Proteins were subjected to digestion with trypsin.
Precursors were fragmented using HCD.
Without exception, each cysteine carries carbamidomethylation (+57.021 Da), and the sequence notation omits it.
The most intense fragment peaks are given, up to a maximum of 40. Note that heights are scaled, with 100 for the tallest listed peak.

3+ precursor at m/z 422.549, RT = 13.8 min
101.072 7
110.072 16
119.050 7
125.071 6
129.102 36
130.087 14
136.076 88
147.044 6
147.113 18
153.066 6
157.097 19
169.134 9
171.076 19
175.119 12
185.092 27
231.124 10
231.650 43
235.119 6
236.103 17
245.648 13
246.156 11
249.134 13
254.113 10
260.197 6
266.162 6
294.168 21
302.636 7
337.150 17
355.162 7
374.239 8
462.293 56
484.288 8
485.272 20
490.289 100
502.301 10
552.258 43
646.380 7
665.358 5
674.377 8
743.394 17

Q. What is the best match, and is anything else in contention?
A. KHTM(ox)SYQNLK (0.99)

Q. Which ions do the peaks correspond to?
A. 147.113 is y1 | 260.197 is y2 | 374.239 is y3 | 502.301 is y4 | 665.358 is y5 | 266.162 is b2 | 129.102 is y1-H2O | 130.087 is y1-NH3 | 484.288 is y4-H2O | 485.272 is y4-NH3 | 249.134 is b2-NH3 | 125.071 is b2-NH3++ | 101.072 is immonium Q | 110.072 is immonium H | 136.076 is immonium Y

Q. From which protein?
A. Succinate dehydrogenase [ubiquinone] flavoprotein subunit, mitochondrial (EmuJ_000422600, A0A068Y498), residues 621 to 630 (other genes whose proteins hold it: 1).